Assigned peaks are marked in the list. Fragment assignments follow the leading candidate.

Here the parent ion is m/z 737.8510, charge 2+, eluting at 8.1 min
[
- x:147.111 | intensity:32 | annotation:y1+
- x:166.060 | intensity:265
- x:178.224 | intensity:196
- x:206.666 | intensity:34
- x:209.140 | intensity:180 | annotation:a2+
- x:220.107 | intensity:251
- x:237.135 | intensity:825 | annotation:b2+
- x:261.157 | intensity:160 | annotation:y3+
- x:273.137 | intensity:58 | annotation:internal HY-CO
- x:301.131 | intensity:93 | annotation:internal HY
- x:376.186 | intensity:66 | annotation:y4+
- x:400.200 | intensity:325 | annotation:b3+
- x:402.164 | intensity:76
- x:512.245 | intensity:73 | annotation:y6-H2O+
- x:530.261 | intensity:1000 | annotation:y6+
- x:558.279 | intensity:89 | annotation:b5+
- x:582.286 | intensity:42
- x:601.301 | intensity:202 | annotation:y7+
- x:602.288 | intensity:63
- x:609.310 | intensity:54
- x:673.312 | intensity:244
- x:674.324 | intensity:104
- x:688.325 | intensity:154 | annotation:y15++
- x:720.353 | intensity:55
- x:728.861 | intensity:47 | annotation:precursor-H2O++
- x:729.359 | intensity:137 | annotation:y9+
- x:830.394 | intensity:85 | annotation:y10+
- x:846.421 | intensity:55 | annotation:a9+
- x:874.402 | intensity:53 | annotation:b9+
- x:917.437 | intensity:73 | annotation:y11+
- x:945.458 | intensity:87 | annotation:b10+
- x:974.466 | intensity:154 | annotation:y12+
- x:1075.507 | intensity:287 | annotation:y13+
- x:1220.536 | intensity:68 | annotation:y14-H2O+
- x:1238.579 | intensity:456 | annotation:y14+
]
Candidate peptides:
1. VHYTGSTGAAPGDGGK (almost certain)
Modified residues: none
Chemical formula: C62H95N19O23
Calculated mass: 1473.6848 Da
Intensity explained: 77%
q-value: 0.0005
Protein: Uncharacterized protein (I4F81_007160, A0ACC3C331)
Neutral mass: 1473.687 Da
Stretches of unproven order: G8-A9, P11-G12

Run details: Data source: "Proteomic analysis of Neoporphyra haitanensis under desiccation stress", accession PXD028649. Organism(s): Pyropia haitanensis. Conditions of this sample: material: thalli; treatment: desiccation to 5% relative water content. For digestion, trypsin was used. Setup: Orbitrap Fusion Lumos, HCD.